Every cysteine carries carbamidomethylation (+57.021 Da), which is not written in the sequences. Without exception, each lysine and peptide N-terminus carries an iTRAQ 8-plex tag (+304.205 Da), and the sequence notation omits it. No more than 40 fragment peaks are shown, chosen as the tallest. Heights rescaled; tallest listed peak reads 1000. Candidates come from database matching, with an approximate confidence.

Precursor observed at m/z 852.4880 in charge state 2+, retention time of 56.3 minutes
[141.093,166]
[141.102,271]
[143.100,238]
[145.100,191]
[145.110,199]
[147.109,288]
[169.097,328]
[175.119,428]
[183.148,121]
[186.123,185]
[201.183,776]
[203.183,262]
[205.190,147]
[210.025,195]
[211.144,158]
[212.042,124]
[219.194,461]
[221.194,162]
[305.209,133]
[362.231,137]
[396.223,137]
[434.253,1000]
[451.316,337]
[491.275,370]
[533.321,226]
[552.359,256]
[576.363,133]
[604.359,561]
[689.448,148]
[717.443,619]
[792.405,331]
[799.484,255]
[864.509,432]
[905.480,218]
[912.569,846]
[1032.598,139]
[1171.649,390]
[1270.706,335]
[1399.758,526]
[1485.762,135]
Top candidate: EVSGDLPIIMGIR (confidence 90%)
PTMs: only the fixed ones
Elemental formula: C68[13C]7H130N19[15N]O22S
Precursor mass error: +1.2 ppm
Bonds covered: 5 of 12
From protein: anthranilate synthase (PCOR1329_LOCUS46044, A0ABN9U927)
Observed mass: 1702.961 Da
Peak assignments: 434.253 b1, 912.569 y8, 175.119 y1, 1171.649 y11, 1270.706 y12, 792.405 b5, 799.484 y7, 533.321 b2, 905.480 b6, 305.209 tag ion

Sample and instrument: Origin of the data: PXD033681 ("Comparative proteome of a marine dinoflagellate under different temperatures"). Sample organism: Prorocentrum donghaiense. Experimental condition: material: cells; medium: K medium in filtered seawater (30 psu); itraq mix: 19, 22, 25 and 28 °C, two biological replicates each. Cleaved with trypsin. Precursors were fragmented using HCD; instrument: Q Exactive.